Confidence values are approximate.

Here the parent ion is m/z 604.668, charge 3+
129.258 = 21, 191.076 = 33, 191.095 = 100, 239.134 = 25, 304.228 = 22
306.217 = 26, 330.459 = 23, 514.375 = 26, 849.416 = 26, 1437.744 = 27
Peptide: RLWPKWGLDIDGLSR - possible
Neutral mass: 1810.982 Da
Fragment ions:
129.258 = 21 unassigned, 191.076 = 33 unassigned, 191.095 = 100 unassigned, 239.134 = 25 unassigned, 304.228 = 22 unassigned
306.217 = 26 unassigned, 330.459 = 23 unassigned, 514.375 = 26 unassigned, 849.416 = 26 unassigned, 1437.744 = 27 b12

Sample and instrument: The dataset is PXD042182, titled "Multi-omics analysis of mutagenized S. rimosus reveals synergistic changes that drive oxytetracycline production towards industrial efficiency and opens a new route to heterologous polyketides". Species of origin: Streptomyces rimosus subsp. rimosus. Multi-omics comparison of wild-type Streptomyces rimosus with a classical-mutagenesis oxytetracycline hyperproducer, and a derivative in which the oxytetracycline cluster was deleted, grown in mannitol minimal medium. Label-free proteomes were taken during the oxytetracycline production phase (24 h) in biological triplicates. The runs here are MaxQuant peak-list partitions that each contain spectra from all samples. Recorded for this sample: material: cells. Digestion: trypsin. Spectra were acquired on Q Exactive HF. The peak lists were processed by MaxQuant, which moves fragments of known charge to their 1+ m/z.